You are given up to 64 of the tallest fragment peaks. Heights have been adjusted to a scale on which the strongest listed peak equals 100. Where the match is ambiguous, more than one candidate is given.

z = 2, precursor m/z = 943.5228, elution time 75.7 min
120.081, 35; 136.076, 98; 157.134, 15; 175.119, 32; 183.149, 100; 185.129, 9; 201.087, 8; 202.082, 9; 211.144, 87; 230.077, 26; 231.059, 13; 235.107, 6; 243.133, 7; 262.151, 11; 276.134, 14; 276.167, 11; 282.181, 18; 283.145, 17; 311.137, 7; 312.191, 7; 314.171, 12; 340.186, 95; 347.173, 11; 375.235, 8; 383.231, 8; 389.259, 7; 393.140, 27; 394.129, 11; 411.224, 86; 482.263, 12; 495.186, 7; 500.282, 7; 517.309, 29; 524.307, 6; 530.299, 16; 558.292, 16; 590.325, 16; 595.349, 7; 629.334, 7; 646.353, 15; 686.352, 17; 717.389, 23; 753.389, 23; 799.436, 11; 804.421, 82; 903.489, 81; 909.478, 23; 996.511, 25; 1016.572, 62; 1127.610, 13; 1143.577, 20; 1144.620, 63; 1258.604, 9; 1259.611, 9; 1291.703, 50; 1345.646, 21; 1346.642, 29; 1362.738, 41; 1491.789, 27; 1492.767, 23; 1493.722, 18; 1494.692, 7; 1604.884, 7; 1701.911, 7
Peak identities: y1+ +R at 175.119; y2+ +T at 276.167; y4+ +QL at 517.309; y5+ +E at 646.353; y6+ +A at 717.389; y7+ +S at 804.421; y8+ +V at 903.489; y9+ +L at 1016.572; y11+ +FQ at 1291.703; y12+ +A at 1362.738; y13+ +E at 1491.789; y15+ +PL at 1701.911; b2+ +AL at 185.129; b3+ +P at 282.181; b5+ +LE at 524.307; b6+ +A at 595.349; y4-NH3+ at 500.282; y10-NH3+ at 1127.610; a2+ at 157.134; int LEA at 314.171; int PLE at 340.186; int AFQ at 347.173; int PLEA at 411.224; int PLEAF at 558.292; int PLEAFQ at 686.352; imm F at 120.081
Putative IDs:
#1 ALPLEAFQLVSAEQLTR, 0.99
Modifications: none
Formula: C85H140N22O26
Calculated mass: 1885.0309 Da
Explained intensity: 50%
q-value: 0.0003
Source protein: Ice nucleation protein (PROFUN_00189, A0A2P6P0Y4)
Residues: 250-266
Measured neutral mass: 1885.031 Da
Order not fixed by the main ion series: A1-L2, F7-Q8, Q14-L15
Likely also present: NDYFSDFSGVYSQISR, 2+, precursor 942.92. Ions: b2+ at 230.077; y2+ at 262.151; y3+ at 375.235; b3+ at 393.140; y5+ at 590.325; y6+ at 753.389; y8+ at 909.478; y9+ at 996.511; y10+ at 1143.577; y11+ at 1258.604; y12+ at 1345.646

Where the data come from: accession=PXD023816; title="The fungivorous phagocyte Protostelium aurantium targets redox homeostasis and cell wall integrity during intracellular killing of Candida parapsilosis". The study covers Lodderomyces parapsilosis and Planoprotostelium fungivorum. Conditions of this sample: material: amoeba trophozoite cytoplasmic granules; medium: 2 mM phosphate buffer with Candida parapsilosis as food; extract: 2% acetic acid extract of membrane pellet, 10 kDa concentrated. Protease used: trypsin. The instrument used was Q Exactive HF.